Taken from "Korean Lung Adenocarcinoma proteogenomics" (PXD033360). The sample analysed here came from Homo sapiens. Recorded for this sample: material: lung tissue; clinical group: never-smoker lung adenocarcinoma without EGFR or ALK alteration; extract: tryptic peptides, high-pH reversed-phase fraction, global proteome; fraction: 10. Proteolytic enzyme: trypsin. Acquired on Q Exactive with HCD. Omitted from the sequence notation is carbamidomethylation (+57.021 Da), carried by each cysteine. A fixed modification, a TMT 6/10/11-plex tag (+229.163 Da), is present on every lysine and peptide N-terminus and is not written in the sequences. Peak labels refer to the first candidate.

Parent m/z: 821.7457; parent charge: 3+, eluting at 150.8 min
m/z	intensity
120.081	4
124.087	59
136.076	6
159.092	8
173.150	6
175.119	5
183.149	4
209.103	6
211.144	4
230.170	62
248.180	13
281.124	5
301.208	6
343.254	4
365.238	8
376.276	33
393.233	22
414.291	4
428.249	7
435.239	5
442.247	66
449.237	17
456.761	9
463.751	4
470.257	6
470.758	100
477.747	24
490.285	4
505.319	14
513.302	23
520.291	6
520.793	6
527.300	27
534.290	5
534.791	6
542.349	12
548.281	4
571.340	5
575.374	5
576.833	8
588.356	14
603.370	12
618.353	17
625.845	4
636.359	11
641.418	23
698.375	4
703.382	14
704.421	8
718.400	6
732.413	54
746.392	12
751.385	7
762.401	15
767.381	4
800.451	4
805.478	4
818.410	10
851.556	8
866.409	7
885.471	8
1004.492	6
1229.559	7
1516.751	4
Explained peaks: 376.276 [y1], 505.319 [y2], 636.359 [y3], 751.385 [y4], 866.409 [y5], 393.233 [b1], 490.285 [b2], 603.370 [b3], 732.413 [b4], 435.239 [b5++], 463.751 [b6++], 520.291 [b7++], 576.833 [b8++], 698.375 [b10++], 618.353 [y3-H2O], 365.238 [a1], 575.374 [a3], 704.421 [a4], 470.257 [IIT[Formyl]N internal], 136.076 [immonium Y], 159.092 [immonium W], 230.170 [tag ion], 520.793 [b7++ isotope]
Rank 1: YPIEHGIIT[Formyl]NW[Oxidation]DDMEK (good, 85%)
Modifications: formylation on T9 and oxidation on W11
Elemental formula: C105[13C]8H169N23[15N]2O34S
Mass error: -1.7 ppm
Bonds covered: 14 of 15
Order not shown by the fragments: T9-N10